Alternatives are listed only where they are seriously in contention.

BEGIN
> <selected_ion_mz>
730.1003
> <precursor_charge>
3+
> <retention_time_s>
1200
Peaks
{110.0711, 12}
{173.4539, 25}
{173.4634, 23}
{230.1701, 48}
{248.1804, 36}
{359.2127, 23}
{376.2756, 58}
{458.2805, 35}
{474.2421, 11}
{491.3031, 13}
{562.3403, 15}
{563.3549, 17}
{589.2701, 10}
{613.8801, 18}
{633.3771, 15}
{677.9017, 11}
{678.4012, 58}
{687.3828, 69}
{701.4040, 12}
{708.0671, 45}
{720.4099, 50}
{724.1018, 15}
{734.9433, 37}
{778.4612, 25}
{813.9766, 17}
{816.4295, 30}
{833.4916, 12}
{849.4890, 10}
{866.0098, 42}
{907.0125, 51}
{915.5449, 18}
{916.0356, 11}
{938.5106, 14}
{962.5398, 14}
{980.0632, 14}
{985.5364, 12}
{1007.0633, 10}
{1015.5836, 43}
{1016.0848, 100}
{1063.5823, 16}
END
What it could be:
#1 [TMT6plex]-EVPK[TMT6plex]GGVTEISAADK[TMT6plex]: 99%
PTMs: a TMT 6/10/11-plex tag on the N-terminus, a TMT 6/10/11-plex tag on K4 and a TMT 6/10/11-plex tag on K15
Elemental formula: C88[13C]12H169N20[15N]3O30
Monoisotopic mass: 2187.2719 Da
Precursor mass error: +3.3 ppm
Cleavages seen: 10 of 14
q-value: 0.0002
Source protein: Xaa-Pro aminopeptidase 1 (XPNPEP1, Q9NQW7)
Stretches of unproven order: P3-V7
Marked peaks: 230.1701 = cleaved tag, 359.2127 = b1, 376.2756 = y1, 458.2805 = b2, 491.3031 = y2, 562.3403 = y3, 563.3549 = b7(2+), 613.8801 = b8(2+), 633.3771 = y4, 678.4012 = b9(2+), 720.4099 = y5, 724.1018 = precursor-H2O(3+), 734.9433 = b10(2+), 778.4612 = b11(2+), 813.9766 = b12(2+), 833.4916 = y6, 849.4890 = b13(2+), 866.0098 = y13(2+), 907.0125 = b14(2+), 915.5449 = y14(2+), 962.5398 = y7, 1063.5823 = y8

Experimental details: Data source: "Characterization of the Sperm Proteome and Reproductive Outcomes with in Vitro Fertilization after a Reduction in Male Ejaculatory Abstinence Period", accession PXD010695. The sample is from Homo sapiens. Conditions of this sample: material: sperm from semen; clinical group: normal. Proteolysis: trypsin. Setup: Orbitrap Fusion, HCD.